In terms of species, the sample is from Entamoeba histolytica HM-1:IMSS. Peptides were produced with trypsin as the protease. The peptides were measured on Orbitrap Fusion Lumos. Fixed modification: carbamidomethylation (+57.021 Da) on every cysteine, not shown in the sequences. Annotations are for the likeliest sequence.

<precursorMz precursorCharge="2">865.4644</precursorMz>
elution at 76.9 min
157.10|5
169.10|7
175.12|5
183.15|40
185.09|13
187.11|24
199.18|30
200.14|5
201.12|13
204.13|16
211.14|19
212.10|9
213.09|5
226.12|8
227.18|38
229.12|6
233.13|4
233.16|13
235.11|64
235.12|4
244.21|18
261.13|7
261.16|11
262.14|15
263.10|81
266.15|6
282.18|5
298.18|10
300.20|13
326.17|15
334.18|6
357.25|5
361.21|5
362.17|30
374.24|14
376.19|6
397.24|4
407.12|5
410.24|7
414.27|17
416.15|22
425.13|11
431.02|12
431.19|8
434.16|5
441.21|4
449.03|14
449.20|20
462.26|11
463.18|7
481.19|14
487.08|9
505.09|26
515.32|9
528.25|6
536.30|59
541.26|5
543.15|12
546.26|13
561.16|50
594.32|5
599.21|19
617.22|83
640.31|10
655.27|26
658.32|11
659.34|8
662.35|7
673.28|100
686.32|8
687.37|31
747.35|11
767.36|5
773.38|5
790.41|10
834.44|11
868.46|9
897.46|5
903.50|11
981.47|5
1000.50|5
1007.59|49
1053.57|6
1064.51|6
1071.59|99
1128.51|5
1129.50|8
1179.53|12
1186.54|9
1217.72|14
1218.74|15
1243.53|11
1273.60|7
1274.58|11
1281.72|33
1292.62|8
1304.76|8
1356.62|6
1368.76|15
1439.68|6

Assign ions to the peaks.
204.13	y2 +GK
414.27	y4 +PI
515.32	y5 +T
662.35	y6 +M(ox)
790.41	y7 +Q
903.50	y8 +L
1071.59	y10 +PA
536.30	y10(2+)
1281.72	y12 +PI
1368.76	y13 +S
263.10	b2 +DF
362.17	b3 +V
449.20	b4 +S
546.26	b5 +P
659.34	b6 +I
187.11	y2-17
397.24	y4-17
773.38	y7-17
1007.59	y10-64
1053.57	y10-18
1217.72	y12-64
1304.76	y13-64
431.19	b4-18
528.25	b5-18
235.11	a2
334.18	a3
282.18	internal IPA
298.18	internal SPI
410.24	internal PALQ
658.32	internal PALQM(ox)T
1218.74	y12-64 M+1

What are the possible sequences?
- DFVSPIPALQM(ox)TPIGK, secure, 99%

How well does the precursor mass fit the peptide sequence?
With a calculated m/z of 865.4633, the error comes to +1.3 ppm.

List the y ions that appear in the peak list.
y2, y4, y5, y6, y7, y8, y10, y12 and y13.

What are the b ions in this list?
b2, b3, b4, b5 and b6.

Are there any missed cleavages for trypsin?
Missed sites: 0.